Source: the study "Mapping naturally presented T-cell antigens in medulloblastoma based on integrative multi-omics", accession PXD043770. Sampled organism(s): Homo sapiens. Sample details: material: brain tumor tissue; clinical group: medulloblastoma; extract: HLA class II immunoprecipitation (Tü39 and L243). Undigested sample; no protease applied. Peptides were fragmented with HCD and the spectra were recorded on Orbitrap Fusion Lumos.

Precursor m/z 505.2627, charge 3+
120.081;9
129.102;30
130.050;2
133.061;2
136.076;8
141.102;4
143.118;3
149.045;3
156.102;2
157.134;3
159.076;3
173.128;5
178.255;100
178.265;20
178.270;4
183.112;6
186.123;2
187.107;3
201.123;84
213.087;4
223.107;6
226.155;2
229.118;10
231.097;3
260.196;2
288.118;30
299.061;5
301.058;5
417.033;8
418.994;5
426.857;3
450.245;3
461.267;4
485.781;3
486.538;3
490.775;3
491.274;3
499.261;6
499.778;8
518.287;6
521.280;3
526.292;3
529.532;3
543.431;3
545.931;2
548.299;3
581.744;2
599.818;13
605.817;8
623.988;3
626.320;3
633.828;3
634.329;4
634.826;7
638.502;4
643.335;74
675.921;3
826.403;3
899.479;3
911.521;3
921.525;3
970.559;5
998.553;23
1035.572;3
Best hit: DLSYNHLRKVPDG 90%
Modified residues: none | Molecular formula: C66H104N20O21 | Monoisotopic mass: 1512.7685 Da | Precursor mass error: -1.5 ppm | Explained intensity: 43% | Bond coverage: 5 of 12 | Source protein: Fibromodulin (FMOD, Q06828) | Residues: 229-241 | Measured neutral mass: 1512.766 Da
Explained peaks:
- 288.118: y3
- 921.525: y8
- 461.267: y8^2+
- 1035.572: y9
- 518.287: y9^2+
- 599.818: y10^2+
- 643.335: y11^2+
- 229.118: b2
- 634.329: y11-H2O^2+
- 634.826: y11-NH3^2+
- 201.123: a2
- 499.261: prec-H2O^3+
- 213.087: internal PD
- 136.076: imm. Y